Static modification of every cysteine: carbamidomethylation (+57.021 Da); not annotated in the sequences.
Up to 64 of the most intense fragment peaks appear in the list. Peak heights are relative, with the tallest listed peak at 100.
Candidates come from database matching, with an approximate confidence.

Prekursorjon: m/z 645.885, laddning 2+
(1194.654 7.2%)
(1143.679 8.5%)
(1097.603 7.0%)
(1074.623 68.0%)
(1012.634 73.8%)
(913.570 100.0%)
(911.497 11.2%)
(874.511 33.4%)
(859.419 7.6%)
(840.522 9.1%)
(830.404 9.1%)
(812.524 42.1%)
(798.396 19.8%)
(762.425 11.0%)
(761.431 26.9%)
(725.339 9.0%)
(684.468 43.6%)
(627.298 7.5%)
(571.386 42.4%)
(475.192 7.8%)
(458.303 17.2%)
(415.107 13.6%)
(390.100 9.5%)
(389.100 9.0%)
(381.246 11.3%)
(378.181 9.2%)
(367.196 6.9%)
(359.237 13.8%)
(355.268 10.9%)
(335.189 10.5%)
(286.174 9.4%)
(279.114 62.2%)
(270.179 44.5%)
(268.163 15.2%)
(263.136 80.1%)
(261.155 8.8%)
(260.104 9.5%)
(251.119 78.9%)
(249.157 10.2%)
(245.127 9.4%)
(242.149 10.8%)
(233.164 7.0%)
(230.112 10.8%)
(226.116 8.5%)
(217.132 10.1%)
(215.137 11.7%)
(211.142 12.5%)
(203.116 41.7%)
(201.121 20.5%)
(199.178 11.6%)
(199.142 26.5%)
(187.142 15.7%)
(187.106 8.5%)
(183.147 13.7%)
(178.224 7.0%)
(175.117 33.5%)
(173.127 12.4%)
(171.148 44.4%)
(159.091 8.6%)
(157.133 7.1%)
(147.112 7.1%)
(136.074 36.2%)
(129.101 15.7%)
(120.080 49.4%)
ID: FMVTQILVALR
ID confidence: secure, 99%
Modified residues: none; Theoretical neutral mass: 1289.7530 Da; Backbone bonds with an ion: 9 of 10; Taxon: Homo sapiens
Annotation:
(1194.654 7.2%) ?
(1143.679 8.5%) y10+
(1097.603 7.0%) ?
(1074.623 68.0%) ?
(1012.634 73.8%) y9+
(913.570 100.0%) y8+
(911.497 11.2%) ?
(874.511 33.4%) ?
(859.419 7.6%) ?
(840.522 9.1%) ?
(830.404 9.1%) ?
(812.524 42.1%) y7+
(798.396 19.8%) ?
(762.425 11.0%) ?
(761.431 26.9%) ?
(725.339 9.0%) ?
(684.468 43.6%) y6+
(627.298 7.5%) ?
(571.386 42.4%) y5+
(475.192 7.8%) ?
(458.303 17.2%) y4+
(415.107 13.6%) ?
(390.100 9.5%) ?
(389.100 9.0%) ?
(381.246 11.3%) ?
(378.181 9.2%) b3+
(367.196 6.9%) ?
(359.237 13.8%) y3+
(355.268 10.9%) ?
(335.189 10.5%) ?
(286.174 9.4%) ?
(279.114 62.2%) b2+
(270.179 44.5%) ?
(268.163 15.2%) ?
(263.136 80.1%) ?
(261.155 8.8%) ?
(260.104 9.5%) ?
(251.119 78.9%) a2+
(249.157 10.2%) ?
(245.127 9.4%) ?
(242.149 10.8%) int(QI)
(233.164 7.0%) ?
(230.112 10.8%) int(TQ)
(226.116 8.5%) ?
(217.132 10.1%) ?
(215.137 11.7%) ?
(211.142 12.5%) ?
(203.116 41.7%) ?
(201.121 20.5%) int(VT)
(199.178 11.6%) ?
(199.142 26.5%) ?
(187.142 15.7%) ?
(187.106 8.5%) ?
(183.147 13.7%) ?
(178.224 7.0%) ?
(175.117 33.5%) y1+
(173.127 12.4%) int(VT-CO)
(171.148 44.4%) ?
(159.091 8.6%) ?
(157.133 7.1%) ?
(147.112 7.1%) ?
(136.074 36.2%) ?
(129.101 15.7%) ?
(120.080 49.4%) imm F

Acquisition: The specimen is from Homo sapiens. Sample conditions: strain: HEK-293T; material: cells; genotype: Flag empty vector; treatment: anti-Flag immunoprecipitation; time: 48 h after transfection; extract: Flag M2-agarose pull-down, SDS-PAGE. The peptides come from proteins digested with trypsin. Precursors were fragmented using HCD; instrument: Orbitrap Fusion Lumos.